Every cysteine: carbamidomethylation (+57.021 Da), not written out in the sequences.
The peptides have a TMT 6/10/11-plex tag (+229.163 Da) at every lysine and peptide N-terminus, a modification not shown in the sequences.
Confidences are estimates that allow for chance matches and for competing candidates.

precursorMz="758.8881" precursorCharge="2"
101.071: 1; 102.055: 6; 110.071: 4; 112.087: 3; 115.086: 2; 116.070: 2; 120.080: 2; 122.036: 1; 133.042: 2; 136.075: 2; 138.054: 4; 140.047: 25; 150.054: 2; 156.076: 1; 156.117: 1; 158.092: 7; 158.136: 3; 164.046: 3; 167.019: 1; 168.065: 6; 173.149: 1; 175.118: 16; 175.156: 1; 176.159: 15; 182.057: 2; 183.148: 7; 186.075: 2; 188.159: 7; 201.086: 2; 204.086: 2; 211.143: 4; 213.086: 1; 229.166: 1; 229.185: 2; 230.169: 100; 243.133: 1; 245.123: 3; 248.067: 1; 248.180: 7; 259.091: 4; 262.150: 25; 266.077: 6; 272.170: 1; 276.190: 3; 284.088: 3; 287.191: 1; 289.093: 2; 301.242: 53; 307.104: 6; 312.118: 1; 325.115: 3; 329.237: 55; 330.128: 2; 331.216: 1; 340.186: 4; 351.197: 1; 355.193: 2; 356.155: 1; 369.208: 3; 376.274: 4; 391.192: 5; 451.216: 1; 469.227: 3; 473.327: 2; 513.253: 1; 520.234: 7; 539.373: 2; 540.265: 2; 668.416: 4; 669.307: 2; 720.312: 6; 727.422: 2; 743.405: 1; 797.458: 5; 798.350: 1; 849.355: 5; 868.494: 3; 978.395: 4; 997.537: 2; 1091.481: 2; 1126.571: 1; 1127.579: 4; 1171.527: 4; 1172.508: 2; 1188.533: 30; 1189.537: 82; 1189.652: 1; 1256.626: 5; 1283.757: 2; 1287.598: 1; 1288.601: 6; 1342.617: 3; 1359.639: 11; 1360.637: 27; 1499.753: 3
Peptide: VPLEEAEEESR (confident)
PTMs: only the fixed ones
Molecular formula: C61[13C]4H106N15[15N]O25
Share of listed intensity explained: 53%
Backbone bonds with an ion: 10 of 10
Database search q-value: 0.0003
Observed mass: 1515.762 Da
Stretches of unproven order: none
Assigned peaks:
| m/z | ion |
|---|---|
| 102.055 | imm E |
| 112.087 | imm R-NH3 |
| 158.092 | y(1)-NH3 |
| 175.118 | y(1) |
| 230.169 | tag ion |
| 245.123 | y(2)-NH3 |
| 262.150 | y(2) |
| 301.242 | a(1) |
| 312.118 | internal-EEA-H2O |
| 329.237 | b(1) |
| 330.128 | internal-EEA |
| 340.186 | internal-PLE |
| 391.192 | y(3) |
| 469.227 | internal-PLEE |
| 520.234 | y(4) |
| 539.373 | b(3) |
| 540.265 | internal-PLEEA |
| 668.416 | b(4) |
| 669.307 | internal-PLEEAE |
| 720.312 | y(6) |
| 797.458 | b(5) |
| 849.355 | y(7) |
| 868.494 | b(6) |
| 978.395 | y(8) |
| 997.537 | b(7) |
| 1091.481 | y(9) |
| 1126.571 | b(8) |
| 1188.533 | y(10) |

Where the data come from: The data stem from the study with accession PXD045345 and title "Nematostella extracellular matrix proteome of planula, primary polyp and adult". Organism of origin: Nematostella vectensis. Conditions of this sample: material: decellularized mesoglea (extracellular matrix). Proteolysis was carried out with trypsin. Instrument for these spectra: Q Exactive.